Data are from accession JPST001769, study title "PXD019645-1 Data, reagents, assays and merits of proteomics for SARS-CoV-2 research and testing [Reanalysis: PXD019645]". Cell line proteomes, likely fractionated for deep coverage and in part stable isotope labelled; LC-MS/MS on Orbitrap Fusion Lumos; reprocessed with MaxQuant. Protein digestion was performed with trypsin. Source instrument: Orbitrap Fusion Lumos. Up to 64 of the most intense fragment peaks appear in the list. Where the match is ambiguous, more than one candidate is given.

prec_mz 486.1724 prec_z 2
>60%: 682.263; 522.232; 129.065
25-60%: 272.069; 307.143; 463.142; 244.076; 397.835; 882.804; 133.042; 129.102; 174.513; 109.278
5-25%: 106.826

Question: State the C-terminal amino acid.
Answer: K (lysine).

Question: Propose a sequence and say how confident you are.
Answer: EC(cam)C(cam)SQC(cam)K, probability 98%

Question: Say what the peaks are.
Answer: {"682.263": "y5", "522.232": "y4", "272.069": "b2-H2O", "307.143": "y2", "133.042": "imm(C(cam))", "129.102": "y1-H2O"}

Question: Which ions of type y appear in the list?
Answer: y2, y4 and y5.

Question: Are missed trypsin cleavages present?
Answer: No.